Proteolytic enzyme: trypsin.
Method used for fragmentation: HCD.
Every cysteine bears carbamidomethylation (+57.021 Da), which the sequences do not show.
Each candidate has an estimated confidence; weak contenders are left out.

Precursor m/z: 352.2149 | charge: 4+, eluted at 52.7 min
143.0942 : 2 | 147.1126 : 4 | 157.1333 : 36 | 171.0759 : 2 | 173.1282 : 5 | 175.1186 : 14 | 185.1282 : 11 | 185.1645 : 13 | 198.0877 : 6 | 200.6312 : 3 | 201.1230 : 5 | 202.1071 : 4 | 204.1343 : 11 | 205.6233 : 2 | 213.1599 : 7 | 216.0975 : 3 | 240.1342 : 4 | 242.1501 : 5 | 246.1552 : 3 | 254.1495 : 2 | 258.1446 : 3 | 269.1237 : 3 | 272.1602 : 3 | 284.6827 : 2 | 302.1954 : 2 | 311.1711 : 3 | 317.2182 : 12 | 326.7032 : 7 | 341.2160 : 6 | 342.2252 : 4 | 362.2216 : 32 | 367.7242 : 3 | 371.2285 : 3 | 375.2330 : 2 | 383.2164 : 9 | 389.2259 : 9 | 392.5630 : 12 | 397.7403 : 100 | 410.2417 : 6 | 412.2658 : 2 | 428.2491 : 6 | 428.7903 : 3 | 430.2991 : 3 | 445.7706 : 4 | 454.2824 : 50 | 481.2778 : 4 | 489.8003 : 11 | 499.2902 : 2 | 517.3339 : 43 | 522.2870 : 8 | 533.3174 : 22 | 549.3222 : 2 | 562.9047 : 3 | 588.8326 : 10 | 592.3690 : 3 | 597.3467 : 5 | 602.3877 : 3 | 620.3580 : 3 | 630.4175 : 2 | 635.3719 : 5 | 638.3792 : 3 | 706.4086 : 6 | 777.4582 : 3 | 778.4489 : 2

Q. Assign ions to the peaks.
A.
mz,ion
175.1186,y1 +R
246.1552,y2 +A
383.2164,y3 +H
326.7032,y5 2+ +IR
362.2216,y6 2+ +A
397.7403,y7 2+ +A
454.2824,y8 2+ +L
489.8003,y9 2+ +A
533.3174,y10 2+ +S
597.3467,y11 2+ +Q
213.1599,b2 +VL
341.2160,b3 +Q
428.2491,b4 +S
499.2902,b5 +A
522.2870,y4-NH3
635.3719,y5-NH3
706.4086,y6-NH3
389.2259,y7-NH3 2+
445.7706,y8-NH3 2+
588.8326,y11-NH3 2+
410.2417,b4-H2O
481.2778,b5-H2O
185.1645,a2
157.1333,int(AL-CO)
185.1282,int(AL)
198.0877,int(QS-H2O)
216.0975,int(QS)
242.1501,int(LQ)
254.1495,int(SAL-H2O)
272.1602,int(SAL)
412.2658,int(AAIR)

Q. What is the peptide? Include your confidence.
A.
- VLQSALAAIRHAR (0.99)

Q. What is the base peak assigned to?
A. What appears at m/z 397.7403 is y7 2+, namely the last 7 residues (AAIRHAR), charge 2+.

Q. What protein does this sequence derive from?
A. Interleukin enhancer-binding factor 2 (ILF2, Q12905), residues 197 to 209.